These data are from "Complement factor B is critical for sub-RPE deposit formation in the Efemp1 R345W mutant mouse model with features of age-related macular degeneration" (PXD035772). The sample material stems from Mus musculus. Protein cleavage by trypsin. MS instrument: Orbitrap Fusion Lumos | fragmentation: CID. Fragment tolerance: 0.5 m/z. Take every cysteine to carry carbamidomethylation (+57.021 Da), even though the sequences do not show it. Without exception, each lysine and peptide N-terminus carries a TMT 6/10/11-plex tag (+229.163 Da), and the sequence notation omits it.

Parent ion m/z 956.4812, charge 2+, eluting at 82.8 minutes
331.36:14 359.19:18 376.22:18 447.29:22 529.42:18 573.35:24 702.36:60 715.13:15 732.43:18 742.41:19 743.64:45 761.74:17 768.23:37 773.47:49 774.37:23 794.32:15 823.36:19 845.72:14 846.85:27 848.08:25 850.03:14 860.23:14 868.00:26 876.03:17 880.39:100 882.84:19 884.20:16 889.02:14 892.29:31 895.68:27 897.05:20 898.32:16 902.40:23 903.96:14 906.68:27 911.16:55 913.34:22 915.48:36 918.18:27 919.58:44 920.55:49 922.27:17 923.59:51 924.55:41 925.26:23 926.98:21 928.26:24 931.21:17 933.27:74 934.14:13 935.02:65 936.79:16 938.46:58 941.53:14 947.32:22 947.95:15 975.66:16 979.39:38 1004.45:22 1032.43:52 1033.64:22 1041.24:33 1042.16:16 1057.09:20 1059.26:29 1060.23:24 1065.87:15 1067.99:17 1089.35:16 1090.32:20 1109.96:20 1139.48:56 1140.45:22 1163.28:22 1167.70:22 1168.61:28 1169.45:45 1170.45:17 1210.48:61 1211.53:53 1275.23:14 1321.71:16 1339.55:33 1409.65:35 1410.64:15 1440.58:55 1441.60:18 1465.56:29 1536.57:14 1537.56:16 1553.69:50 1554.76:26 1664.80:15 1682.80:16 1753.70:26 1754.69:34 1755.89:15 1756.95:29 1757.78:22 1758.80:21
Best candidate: EITEACVGSCEAK, 99%
Modified residues: only the fixed ones
Calculated monoisotopic mass: 1910.9483 Da
Bonds covered: 10 of 12
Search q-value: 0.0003
Order not fixed by the main ion series: S9-E11
Interpreted peaks:
359.19,b1
376.22,y1
447.29,y2
573.35,b3
702.36,b4
773.47,b5
774.37,b5 M+1
823.36,y5
880.39,y6
933.27,b6
934.14,b6 M+1
947.32,prec-18^2
979.39,y7
1004.45,a7
1032.43,b7
1089.35,b8
1139.48,y8
1140.45,y8 M+1
1210.48,y9
1211.53,y9 M+1
1339.55,y10
1440.58,y11
1441.60,y11 M+1
1465.56,b11
1536.57,b12
1537.56,b12 M+1
1553.69,y12
1554.76,y12 M+1